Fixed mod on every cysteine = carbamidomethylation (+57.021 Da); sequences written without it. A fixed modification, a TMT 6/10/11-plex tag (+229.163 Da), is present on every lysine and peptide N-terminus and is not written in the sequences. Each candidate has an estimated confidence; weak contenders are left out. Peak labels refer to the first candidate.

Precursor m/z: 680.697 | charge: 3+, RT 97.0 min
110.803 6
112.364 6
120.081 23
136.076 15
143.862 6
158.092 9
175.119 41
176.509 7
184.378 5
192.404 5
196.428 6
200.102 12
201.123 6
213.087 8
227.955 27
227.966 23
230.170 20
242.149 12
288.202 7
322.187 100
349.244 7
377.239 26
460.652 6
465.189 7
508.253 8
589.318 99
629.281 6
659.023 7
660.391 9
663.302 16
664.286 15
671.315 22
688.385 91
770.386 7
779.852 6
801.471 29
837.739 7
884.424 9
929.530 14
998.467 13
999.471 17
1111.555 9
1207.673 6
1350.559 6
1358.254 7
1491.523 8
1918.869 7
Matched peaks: {"120.081": "immonium F", "136.076": "immonium Y", "158.092": "y1-NH3", "175.119": "y1", "213.087": "int PD", "230.170": "cleaved tag", "242.149": "int LQ", "322.187": "y2", "349.244": "a1", "377.239": "b1", "508.253": "y4", "589.318": "b3", "660.391": "a4", "671.315": "y5", "688.385": "b4", "770.386": "y6", "801.471": "b5", "884.424": "y7", "929.530": "b6", "998.467": "y8", "1111.555": "y9"}
Proposed peptide: FPDVLQLNNVYADFR
Confidence in the match: 99%
Modifications: only the fixed ones; Elemental formula: C92[13C]4H143N22[15N]O26; Theoretical neutral mass: 2039.0679 Da; Bond coverage: 12 of 14; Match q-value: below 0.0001; Protein: Anillin (scra, Q9V4P1); Measured neutral mass: 2039.069 Da

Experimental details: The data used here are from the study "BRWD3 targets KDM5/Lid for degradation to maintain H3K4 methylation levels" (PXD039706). The origin of the sample is Drosophila melanogaster. Sample conditions: material: embryos; time: 18-24 h after egg laying; extract: anti-HA immunoprecipitation; mixed conditions: BRWD3-HA IP and Oregon-R control IP, 3 replicates each. The digesting enzyme was trypsin. Fragmentation: HCD; instrument: Orbitrap Fusion.